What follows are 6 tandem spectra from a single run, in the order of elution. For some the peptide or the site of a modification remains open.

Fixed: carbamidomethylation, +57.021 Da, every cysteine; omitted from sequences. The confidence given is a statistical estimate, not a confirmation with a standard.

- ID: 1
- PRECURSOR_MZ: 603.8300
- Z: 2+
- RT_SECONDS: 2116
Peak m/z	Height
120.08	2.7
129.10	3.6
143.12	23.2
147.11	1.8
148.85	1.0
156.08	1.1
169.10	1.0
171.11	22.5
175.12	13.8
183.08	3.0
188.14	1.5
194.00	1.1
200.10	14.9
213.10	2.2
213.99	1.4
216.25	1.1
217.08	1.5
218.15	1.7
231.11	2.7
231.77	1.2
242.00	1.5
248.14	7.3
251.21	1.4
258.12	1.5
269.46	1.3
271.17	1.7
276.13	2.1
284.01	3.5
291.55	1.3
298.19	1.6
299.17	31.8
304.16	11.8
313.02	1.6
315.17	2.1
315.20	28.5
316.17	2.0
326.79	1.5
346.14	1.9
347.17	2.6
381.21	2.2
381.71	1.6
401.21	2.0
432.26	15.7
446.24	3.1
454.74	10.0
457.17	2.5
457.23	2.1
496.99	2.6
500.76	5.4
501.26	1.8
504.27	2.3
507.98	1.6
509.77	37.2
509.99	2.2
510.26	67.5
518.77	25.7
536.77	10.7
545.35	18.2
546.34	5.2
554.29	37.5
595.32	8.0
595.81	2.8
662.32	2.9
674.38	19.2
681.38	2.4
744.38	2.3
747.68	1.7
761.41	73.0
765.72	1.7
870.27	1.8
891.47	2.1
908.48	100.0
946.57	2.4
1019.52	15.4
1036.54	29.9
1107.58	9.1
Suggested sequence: VAQFSEIKER - 0.90
Bond coverage: 9 of 9
From protein: Bridging integrator 2 (BIN2, Q9UBW5)
Protein positions: 129-138
Order not shown by the fragments: none
Peaks accounted for: 120.08 -> Imm-F, 143.12 -> a2, 171.11 -> b2, 175.12 -> y1, 200.10 -> int(AQ), 217.08 -> int(SE), 248.14 -> int(QF-CO), 271.17 -> a3, 276.13 -> int(QF), 299.17 -> b3, 304.16 -> y2, 347.17 -> int(AQF), 381.21 -> y6^2, 432.26 -> y3, 446.24 -> b4, 454.74 -> y7^2, 509.77 -> y8-H2O^2, 510.26 -> y8-NH3^2, 518.77 -> y8^2, 554.29 -> y9^2, 595.32 -> p-NH3^2, 662.32 -> b6, 674.38 -> y5, 744.38 -> y6-NH3, 761.41 -> y6, 908.48 -> y7, 1019.52 -> y8-NH3, 1036.54 -> y8, 1107.58 -> y9

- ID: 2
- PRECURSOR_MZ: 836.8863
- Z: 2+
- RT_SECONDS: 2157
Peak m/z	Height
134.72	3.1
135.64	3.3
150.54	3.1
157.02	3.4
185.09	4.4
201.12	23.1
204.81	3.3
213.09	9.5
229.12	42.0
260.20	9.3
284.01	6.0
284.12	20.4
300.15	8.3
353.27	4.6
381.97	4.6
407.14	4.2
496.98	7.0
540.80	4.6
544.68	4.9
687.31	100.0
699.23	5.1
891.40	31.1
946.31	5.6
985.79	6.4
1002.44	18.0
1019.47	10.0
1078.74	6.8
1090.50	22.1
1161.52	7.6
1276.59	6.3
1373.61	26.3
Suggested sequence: DLAPDAAQGEDNSEIK - 0.90
Bond coverage: 7 of 15
From protein: Bridging integrator 2 (BIN2, Q9UBW5)
Protein positions: 298-313
Order not shown by the fragments: D1-L2, P4-D5, G9-E14, I15-K16
Peaks accounted for: 185.09 -> int(PD-CO), 201.12 -> a2, 213.09 -> int(PD), 229.12 -> b2, 260.20 -> y2, 284.12 -> int(APD), 300.15 -> b3, 687.31 -> y13^2, 891.40 -> y8, 1002.44 -> y9-NH3, 1019.47 -> y9, 1090.50 -> y10, 1161.52 -> y11, 1373.61 -> y13

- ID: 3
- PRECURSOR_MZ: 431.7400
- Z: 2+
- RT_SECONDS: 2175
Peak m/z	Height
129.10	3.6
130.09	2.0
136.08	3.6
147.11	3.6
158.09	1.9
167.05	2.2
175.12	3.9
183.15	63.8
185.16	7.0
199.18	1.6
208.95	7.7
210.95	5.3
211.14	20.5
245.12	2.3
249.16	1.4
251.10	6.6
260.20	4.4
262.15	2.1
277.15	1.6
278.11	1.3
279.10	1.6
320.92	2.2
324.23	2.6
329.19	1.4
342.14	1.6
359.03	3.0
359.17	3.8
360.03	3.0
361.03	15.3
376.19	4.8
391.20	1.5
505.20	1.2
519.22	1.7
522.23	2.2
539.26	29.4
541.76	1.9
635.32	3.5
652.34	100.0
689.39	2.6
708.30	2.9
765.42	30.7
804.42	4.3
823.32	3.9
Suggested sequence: PILYNSR - 0.99
Bond coverage: 6 of 6
From protein: Bridging integrator 2 (BIN2, Q9UBW5)
Protein positions: 196-202
Order not shown by the fragments: none
Peaks accounted for: 136.08 -> Imm-Y, 158.09 -> y1-NH3, 175.12 -> y1, 183.15 -> a2, 211.14 -> b2, 245.12 -> y2-NH3, 249.16 -> int(LY-CO), 262.15 -> y2, 277.15 -> int(LY), 278.11 -> int(YN), 324.23 -> b3, 359.17 -> y3-NH3, 376.19 -> y3, 391.20 -> int(LYN), 522.23 -> y4-NH3, 539.26 -> y4, 635.32 -> y5-NH3, 652.34 -> y5, 765.42 -> y6

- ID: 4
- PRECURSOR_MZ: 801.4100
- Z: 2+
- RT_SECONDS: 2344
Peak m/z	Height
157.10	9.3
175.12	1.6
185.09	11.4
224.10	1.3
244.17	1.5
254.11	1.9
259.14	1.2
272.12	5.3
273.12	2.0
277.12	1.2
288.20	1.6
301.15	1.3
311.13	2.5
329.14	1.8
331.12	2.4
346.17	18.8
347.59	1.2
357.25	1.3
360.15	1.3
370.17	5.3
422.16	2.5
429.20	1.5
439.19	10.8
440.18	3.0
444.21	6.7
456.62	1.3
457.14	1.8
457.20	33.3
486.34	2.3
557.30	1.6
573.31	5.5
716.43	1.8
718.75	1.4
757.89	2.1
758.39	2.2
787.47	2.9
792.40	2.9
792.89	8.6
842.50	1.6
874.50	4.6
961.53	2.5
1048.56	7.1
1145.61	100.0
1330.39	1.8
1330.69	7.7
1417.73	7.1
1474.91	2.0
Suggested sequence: SPSGQPSSSATEVVLR - 0.99
Bond coverage: 13 of 15
From protein: Bridging integrator 2 (BIN2, Q9UBW5)
Protein positions: 375-390
Order not shown by the fragments: T11-E12
Peaks accounted for: 157.10 -> a2, 175.12 -> y1, 185.09 -> b2, 254.11 -> b3-H2O, 272.12 -> b3, 273.12 -> int(SGQ), 288.20 -> y2, 301.15 -> a4, 311.13 -> b4-H2O, 329.14 -> b4, 370.17 -> int(PSGQ), 439.19 -> b5-H2O, 440.18 -> b5-NH3, 457.20 -> b5, 486.34 -> y4, 573.31 -> y11^2, 716.43 -> y6, 757.89 -> y15^2, 787.47 -> y7, 792.40 -> p-H2O^2, 792.89 -> p-NH3^2, 874.50 -> y8, 961.53 -> y9, 1048.56 -> y10, 1145.61 -> y11, 1330.69 -> y13, 1417.73 -> y14

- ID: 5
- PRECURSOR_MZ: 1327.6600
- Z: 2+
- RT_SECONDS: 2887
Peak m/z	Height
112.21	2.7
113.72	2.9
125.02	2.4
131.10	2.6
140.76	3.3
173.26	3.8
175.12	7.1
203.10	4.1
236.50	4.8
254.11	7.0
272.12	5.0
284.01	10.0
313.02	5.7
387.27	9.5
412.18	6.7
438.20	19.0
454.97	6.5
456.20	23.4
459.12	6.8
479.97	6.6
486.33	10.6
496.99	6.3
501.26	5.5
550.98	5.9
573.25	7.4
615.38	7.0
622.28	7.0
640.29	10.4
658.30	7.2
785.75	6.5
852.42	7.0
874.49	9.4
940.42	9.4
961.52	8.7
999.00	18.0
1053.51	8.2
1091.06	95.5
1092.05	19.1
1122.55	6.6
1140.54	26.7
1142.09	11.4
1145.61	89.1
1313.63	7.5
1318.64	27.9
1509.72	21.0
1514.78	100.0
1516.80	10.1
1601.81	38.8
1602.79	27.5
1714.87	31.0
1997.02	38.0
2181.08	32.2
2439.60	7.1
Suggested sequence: PSSTTPSPGGALSPSGQPSSSATEVVLR - 0.90
Bond coverage: 13 of 27
From protein: Bridging integrator 2 (BIN2, Q9UBW5)
Protein positions: 363-390
Order not shown by the fragments: P1-S3, P6-S7, P8-A11, P14-Q17, P18-S19, S21-T23, V26-L27
Peaks accounted for: 175.12 -> y1, 203.10 -> int(TT), 254.11 -> b3-H2O, 272.12 -> b3, 387.27 -> y3, 456.20 -> b5-H2O, 486.33 -> y4, 615.38 -> y5, 640.29 -> b7-H2O, 658.30 -> b7, 874.49 -> y8, 940.42 -> b11, 961.52 -> y9, 999.00 -> y21^2, 1053.51 -> b12, 1091.06 -> y23^2, 1122.55 -> b13-H2O, 1140.54 -> b13, 1145.61 -> y11, 1318.64 -> p-H2O^2, 1509.72 -> b17, 1514.78 -> y15, 1601.81 -> y16, 1714.87 -> y17, 1997.02 -> y21, 2181.08 -> y23

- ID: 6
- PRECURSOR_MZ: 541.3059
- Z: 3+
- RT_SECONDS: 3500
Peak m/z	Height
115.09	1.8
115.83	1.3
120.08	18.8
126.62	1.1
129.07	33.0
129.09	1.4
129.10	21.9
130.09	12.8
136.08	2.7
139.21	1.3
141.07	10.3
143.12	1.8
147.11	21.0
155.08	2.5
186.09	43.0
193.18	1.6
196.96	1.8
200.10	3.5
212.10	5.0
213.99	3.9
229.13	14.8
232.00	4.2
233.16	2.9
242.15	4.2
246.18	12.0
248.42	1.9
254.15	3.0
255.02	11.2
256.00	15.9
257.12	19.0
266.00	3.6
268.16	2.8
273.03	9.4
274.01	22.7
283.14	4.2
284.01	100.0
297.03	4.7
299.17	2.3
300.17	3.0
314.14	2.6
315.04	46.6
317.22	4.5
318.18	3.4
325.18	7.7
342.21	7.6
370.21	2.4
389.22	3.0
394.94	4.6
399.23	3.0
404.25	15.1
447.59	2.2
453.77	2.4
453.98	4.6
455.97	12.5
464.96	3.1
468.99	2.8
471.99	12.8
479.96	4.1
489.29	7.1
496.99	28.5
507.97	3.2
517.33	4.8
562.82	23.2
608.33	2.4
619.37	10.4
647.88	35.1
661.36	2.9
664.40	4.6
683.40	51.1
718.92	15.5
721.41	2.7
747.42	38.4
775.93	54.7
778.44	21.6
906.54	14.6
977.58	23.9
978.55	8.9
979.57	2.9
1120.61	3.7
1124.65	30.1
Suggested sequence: AGGAAGLFAKQ[+0.9840]VQKKF - 0.55; else AGGAAGLFAKQVQ[+0.9840]KKF - 0.40
These differ only in where the modification sits.
From protein: Bridging integrator 2 (BIN2, Q9UBW5)
Protein positions: 6-21
Peaks accounted for under the best match: 120.08 -> Imm-F, 129.07 -> b2, 186.09 -> b3, 200.10 -> int(GAA), 229.13 -> a4, 242.15 -> int(AGL), 257.12 -> b4, 318.18 -> int(GLF), 389.22 -> int(AGLF), 453.77 -> y7^2, 489.29 -> y8^2, 562.82 -> y9^2, 619.37 -> y10^2, 647.88 -> y11^2, 683.40 -> y12^2, 718.92 -> y13^2, 747.42 -> y14^2, 775.93 -> y15^2, 778.44 -> y6, 906.54 -> y7, 977.58 -> y8, 1124.65 -> y9

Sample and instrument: Organism: Homo sapiens. Peptides were fragmented with HCD.